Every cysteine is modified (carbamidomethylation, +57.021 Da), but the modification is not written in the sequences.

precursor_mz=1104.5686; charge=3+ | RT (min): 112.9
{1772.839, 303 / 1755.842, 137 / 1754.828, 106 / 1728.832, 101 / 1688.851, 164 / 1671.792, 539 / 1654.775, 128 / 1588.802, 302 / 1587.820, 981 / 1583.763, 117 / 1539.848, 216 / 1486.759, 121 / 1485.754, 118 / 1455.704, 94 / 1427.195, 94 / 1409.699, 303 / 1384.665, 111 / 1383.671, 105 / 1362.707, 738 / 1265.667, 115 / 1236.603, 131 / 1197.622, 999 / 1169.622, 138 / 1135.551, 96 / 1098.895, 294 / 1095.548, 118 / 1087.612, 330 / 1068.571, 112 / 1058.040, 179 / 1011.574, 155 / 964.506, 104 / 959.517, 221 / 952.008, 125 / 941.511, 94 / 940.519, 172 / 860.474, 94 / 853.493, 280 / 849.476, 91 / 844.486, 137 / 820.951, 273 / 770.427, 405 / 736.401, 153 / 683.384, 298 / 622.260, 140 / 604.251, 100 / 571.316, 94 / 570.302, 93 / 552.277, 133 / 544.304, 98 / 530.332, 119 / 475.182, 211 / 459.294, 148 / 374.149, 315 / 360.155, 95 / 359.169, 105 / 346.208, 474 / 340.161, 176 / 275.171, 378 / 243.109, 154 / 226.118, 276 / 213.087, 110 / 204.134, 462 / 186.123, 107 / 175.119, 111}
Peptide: AGGRDIIGLSAGEPDFDTPQNIKDAATAAIAAGK (0.99)
Molecular formula: C142H231N41O50 | Mass error: +1.4 ppm | Neutral mass: 3310.684 Da | Stretches of unproven order: A1-R4, D5-I6, G8-L9, A11-G12, P14-D15, F16-D17, P19-I22, A25-A28, G33-K34
Marked peaks: {"186.123": "y2-H2O", "204.134": "y2", "213.087": "int PD", "226.118": "int PQ", "243.109": "int QN", "275.171": "y3", "340.161": "int PQN", "346.208": "y4", "360.155": "int PDF", "459.294": "y5", "475.182": "int PDFD", "530.332": "y6", "544.304": "y12++", "570.302": "b6", "683.384": "b7", "770.427": "y16++", "820.951": "y17++", "844.486": "y10", "853.493": "b9", "940.519": "b10", "941.511": "y11-H2O", "952.008": "y19++", "959.517": "y11", "1058.040": "y21++", "1068.571": "b12", "1087.612": "y12", "1098.895": "parent-NH3+++", "1169.622": "a13", "1197.622": "b13", "1362.707": "y28-H2O++", "1409.699": "b15", "1427.195": "b29++", "1485.754": "y30++", "1539.848": "y16", "1654.775": "b17-NH3", "1671.792": "b17", "1754.828": "b18-H2O", "1755.842": "b18-H2O iso1", "1772.839": "b18"}

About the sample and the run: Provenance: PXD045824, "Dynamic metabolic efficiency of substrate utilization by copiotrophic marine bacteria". Species listed for the study: Alteromonas macleodii and Ruegeria pomeroyi DSS-3. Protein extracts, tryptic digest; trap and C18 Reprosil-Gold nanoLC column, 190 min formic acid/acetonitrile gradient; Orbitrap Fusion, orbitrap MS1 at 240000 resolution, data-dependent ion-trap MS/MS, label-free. Conditions of this sample: strain: DSS-3; material: cells; medium: glucose + acetate. The proteins underwent trypsin digestion. Data were collected on Orbitrap Fusion.